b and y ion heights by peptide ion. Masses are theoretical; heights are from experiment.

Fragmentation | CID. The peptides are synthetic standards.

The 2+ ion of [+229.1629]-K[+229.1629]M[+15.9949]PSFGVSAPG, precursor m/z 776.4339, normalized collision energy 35
430.230	70	y5+
487.251	20	y6+
533.312	20	b5++
561.823	60	b6++
587.428	40	b1+
611.357	270	b7++
654.873	340	b8++
690.391	999	b9++
734.464	40	b2+
738.918	200	b10++
818.404	10	y9+
918.548	10	b4+
1065.617	20	b5+
1221.707	30	b7+
1308.739	20	b8+
1379.776	70	b9+

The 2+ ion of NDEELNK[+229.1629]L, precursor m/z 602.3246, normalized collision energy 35
230.077	90	b2+
359.120	70	b3+
423.268	20	y5++
488.162	200	b4+
489.360	270	y2+
536.777	999	b7++
545.303	240	y7++
715.289	80	b6+
716.487	180	y4+
845.529	100	y5+
974.572	30	y6+

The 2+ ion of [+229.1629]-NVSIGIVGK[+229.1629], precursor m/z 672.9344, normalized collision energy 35
344.213	490	b1+
376.276	140	y1+
433.297	679	y2+
443.282	460	b2+
530.314	559	b3+
532.366	659	y3+
643.398	410	b4+
645.450	180	y4+
700.419	360	b5+
702.471	999	y5+
813.503	480	b6+
815.555	310	y6+
902.587	759	y7+
912.572	410	b7+
969.593	80	b8+
1001.656	250	y8+

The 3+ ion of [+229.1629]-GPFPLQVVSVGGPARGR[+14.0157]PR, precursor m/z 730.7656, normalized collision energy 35
250.159	10	y4++
272.172	90	y2+
287.192	210	b1+
328.209	20	y5++
363.728	10	y6++
384.244	30	b2+
412.254	30	y7++
440.765	30	y8++
442.288	60	y3+
469.276	70	y9++
499.310	509	y4+
518.810	60	y10++
531.313	699	b3+
562.326	60	y11++
611.860	120	y12++
628.366	40	b4+
655.411	90	y5+
661.394	80	y13++
725.423	809	y14++
726.448	40	y6+
741.450	190	b5+
781.966	100	y15++
823.501	70	y7+
830.492	210	y16++
846.493	450	b15++
869.508	519	b6+
875.004	170	b16++
880.522	60	y8+
904.026	230	y17++
937.544	100	y9+
952.552	999	y18++
960.062	200	b17++
968.577	210	b7+
1008.589	649	b18++
1036.612	30	y10+
1067.645	110	b8+
1123.644	20	y11+
1154.677	70	b9+
1222.713	10	y12+
1253.745	40	b10+
1310.767	70	b11+
1367.788	50	b12+
1535.878	20	b14+

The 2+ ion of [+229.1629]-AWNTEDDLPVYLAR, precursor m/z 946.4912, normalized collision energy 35
301.207	50	b1+
359.240	10	y3+
473.771	10	y8++
487.287	70	b2+
522.303	30	y4+
601.330	70	b3+
702.377	50	b4+
718.425	140	y6+
831.420	999	b5+
1061.563	769	y9+
1174.558	190	b8+
1190.605	60	y10+
1291.653	70	y11+
1370.679	50	b10+
1405.696	80	y12+
1533.742	20	b11+
1591.775	80	y13+
1646.826	10	b12+
1717.864	30	b13+

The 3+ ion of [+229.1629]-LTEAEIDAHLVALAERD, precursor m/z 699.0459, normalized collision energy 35
290.146	30	y2+
343.254	20	b1+
419.188	30	y3+
444.302	10	b2+
490.226	140	y4+
512.283	140	y9++
547.801	130	y10++
573.345	20	b3+
603.310	160	y5+
605.319	999	b9++
644.382	10	b4+
661.861	689	b10++
674.347	410	y6+
711.396	220	b11++
746.914	310	b12++
773.415	689	y7+
803.456	110	b13++
838.975	70	b14++
876.942	40	y16++
886.499	450	y8+
903.496	60	b15++
1001.535	300	b7+
1023.558	60	y9+
1072.572	360	b8+
1094.595	10	y10+

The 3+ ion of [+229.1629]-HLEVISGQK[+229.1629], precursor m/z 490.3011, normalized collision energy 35
240.660	20	b2++
252.671	100	y2++
281.182	60	y3++
305.182	70	b3++
324.698	270	y4++
354.716	519	b4++
367.229	40	b1+
376.276	609	y1+
381.240	230	y5++
411.258	579	b5++
430.774	30	y6++
454.774	999	b6++
480.313	140	b2+
483.285	70	b7++
504.334	430	y2+
547.314	609	b8++
551.837	20	y8++
561.356	659	y3+
609.356	150	b3+
648.388	799	y4+
708.424	440	b4+
761.472	90	y5+
821.508	320	b5+
908.540	50	b6+
965.562	30	b7+

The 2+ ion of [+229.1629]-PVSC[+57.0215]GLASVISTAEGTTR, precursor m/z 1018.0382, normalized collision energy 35
377.214	53	y3+
426.291	491	b2+
434.236	648	y4+
513.323	315	b3+
563.278	70	y5+
634.315	175	y6+
653.354	35	y13++
673.354	315	b4+
681.865	18	y14++
730.376	596	b5+
735.363	210	y7+
761.880	53	y15++
805.396	105	y16++
822.395	806	y8+
843.460	999	b6+
854.930	70	y17++
914.497	946	b7+
935.479	806	y9+
1001.529	614	b8+
1034.548	263	y10+
1100.597	473	b9+
1121.580	824	y11+
1192.617	981	y12+
1213.681	841	b10+
1300.713	210	b11+
1305.701	280	y13+
1362.722	701	y14+
1401.761	70	b12+
1472.798	70	b13+
1522.753	421	y15+
1601.841	543	b14+
1609.785	859	y16+
1658.862	70	b15+
1708.853	123	y17+
1759.910	70	b16+
1860.957	158	b17+

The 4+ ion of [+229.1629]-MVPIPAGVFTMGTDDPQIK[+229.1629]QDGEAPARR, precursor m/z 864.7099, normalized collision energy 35
285.677	40	y5++
361.211	20	b1+
378.709	160	y7++
460.279	40	b2+
565.655	999	y13+++
603.997	80	y14+++
642.339	10	y15+++
670.416	110	b4+
676.022	10	y16+++
735.423	20	y11++
738.709	20	y18+++
756.411	30	y7+
767.469	10	b5+
772.392	30	y19+++
799.452	10	y12++
821.415	40	y20+++
838.506	40	b6+
847.979	210	y13++
854.438	20	y21+++
895.527	150	b7+
897.124	20	y23+++
905.492	30	y14++
963.006	30	y15++
994.596	40	b8+
999.497	50	y9+
1013.529	30	y16++
1032.543	30	y27+++
1042.040	90	y17++
1094.574	20	b27+++
1107.560	60	y18++
1141.664	20	b9+
1158.084	70	y19++
1231.618	50	y20++
1309.663	10	y22++
1350.711	100	b21++
1393.708	20	y24++
1443.743	10	b23++
1646.848	20	b14+
1761.875	110	b15+

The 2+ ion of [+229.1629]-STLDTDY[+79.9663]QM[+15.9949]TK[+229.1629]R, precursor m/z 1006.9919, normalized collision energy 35
317.202	40	b1+
418.250	50	b2+
531.334	110	b3+
532.377	90	y2+
576.278	30	y6++
633.424	30	y3+
646.361	999	b4+
684.315	50	y8++
741.828	30	y9++
747.409	40	b5+
780.460	40	y4+
798.371	10	y10++
848.894	120	y11++
862.436	809	b6+
908.518	120	y5+
919.936	90	b11++
1105.465	40	b7+
1151.548	390	y6+
1233.524	30	b8+
1266.575	20	y7+
1367.623	440	y8+
1380.559	30	b9+
1482.650	70	y9+
1696.781	20	y11+
1838.865	40	b11+

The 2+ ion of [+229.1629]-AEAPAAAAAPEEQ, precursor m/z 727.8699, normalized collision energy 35
276.119	20	y2+
430.250	10	b2+
501.287	60	b3+
502.214	819	y4+
573.251	230	y5+
644.289	80	y6+
669.377	70	b5+
715.326	50	y7+
740.414	70	b6+
786.363	30	y8+
811.451	100	b7+
882.488	280	b8+
953.525	999	b9+
954.453	490	y10+
1025.490	10	y11+
1179.621	20	b11+
1308.663	20	b12+